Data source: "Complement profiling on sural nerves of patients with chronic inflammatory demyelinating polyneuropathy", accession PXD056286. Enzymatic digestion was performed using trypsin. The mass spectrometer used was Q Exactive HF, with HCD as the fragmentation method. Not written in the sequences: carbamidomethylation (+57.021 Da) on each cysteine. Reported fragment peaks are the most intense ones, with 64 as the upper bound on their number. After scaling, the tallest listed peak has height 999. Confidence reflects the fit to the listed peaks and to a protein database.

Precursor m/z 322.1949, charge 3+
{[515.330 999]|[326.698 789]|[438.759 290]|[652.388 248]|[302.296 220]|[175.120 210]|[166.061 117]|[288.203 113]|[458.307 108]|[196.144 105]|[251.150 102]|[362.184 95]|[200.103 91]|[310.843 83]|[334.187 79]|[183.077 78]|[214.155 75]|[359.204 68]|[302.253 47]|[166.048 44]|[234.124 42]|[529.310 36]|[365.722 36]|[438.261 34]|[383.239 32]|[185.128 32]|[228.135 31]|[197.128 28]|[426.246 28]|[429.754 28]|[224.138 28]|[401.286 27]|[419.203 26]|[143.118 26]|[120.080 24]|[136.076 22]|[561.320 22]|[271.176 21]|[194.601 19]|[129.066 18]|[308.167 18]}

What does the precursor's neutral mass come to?
The value is 963.563 Da, the product of (m/z − 1.00728) and 3.

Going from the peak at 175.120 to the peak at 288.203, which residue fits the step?
The gap amounts to 113.083; the matching residue is leucine or isoleucine (L/I) at residue mass 113.084.

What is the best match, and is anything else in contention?
AQIHGGILR (prob. 99%)

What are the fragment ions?
- y(1), 175.120
- b(2)-NH3, 183.077
- b(2), 200.103
- GGI internal, 228.135
- IH internal, 251.150
- y(2)-NH3, 271.176
- y(2), 288.203
- y(6)++, 326.698
- y(7)++, 383.239
- y(3), 401.286
- y(8)-NH3++, 438.759
- y(4), 458.307
- y(5), 515.330
- y(6), 652.388

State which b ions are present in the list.
b2.

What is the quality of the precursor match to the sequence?
The calculated value is m/z 322.1944, and the resulting error is +1.5 ppm.

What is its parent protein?
Basement membrane-specific heparan sulfate proteoglycan core protein (HSPG2, P98160), residues 1911 to 1919.

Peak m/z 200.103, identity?
Peak at m/z 200.103, assigned b(2): the first 2 residues (AQ), charge 1+.